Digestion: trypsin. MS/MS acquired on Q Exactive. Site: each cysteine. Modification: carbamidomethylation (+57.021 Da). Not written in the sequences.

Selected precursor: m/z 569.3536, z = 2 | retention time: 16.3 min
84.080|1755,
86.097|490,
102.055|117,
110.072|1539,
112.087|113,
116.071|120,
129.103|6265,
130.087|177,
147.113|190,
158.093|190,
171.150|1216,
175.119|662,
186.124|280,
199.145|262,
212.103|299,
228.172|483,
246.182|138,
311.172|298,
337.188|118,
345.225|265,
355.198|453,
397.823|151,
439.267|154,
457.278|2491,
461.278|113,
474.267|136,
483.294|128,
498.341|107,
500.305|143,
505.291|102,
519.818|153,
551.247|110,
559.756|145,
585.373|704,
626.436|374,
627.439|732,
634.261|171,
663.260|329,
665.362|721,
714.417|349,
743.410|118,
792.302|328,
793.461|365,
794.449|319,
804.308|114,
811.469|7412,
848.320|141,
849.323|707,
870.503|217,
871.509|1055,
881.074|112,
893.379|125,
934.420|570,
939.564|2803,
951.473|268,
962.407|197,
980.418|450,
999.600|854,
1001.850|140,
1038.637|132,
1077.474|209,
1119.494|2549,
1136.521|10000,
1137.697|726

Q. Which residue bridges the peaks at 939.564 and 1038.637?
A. The spacing of 99.073 matches valine (V), whose residue mass is 99.068.

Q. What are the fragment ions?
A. 84.080 (K-NH3 immonium), 102.055 (E immonium), 129.103 (y1-H2O), 130.087 (y1-NH3), 147.113 (y1), 171.150 (a2), 199.145 (b2), 228.172 (y2-H2O), 246.182 (y2), 311.172 (int. PNV), 337.188 (int. KPE-H2O), 355.198 (int. KPE), 439.267 (y4-H2O), 457.278 (y4), 461.278 (y8-H2O^2), 483.294 (int. KPEK), 519.818 (y9^2), 585.373 (y5), 665.362 (int. PEKPNV), 714.417 (y6), 793.461 (y7-H2O), 794.449 (y7-NH3), 811.469 (y7), 939.564 (y8), 1038.637 (y9), 1137.697 (precursor)

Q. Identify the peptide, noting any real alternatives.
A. VVKPEKPNVK
Confidence: 99%

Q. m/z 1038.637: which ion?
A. For m/z 1038.637, the assignment is y9: the last 9 residues (VKPEKPNVK), charge 1+.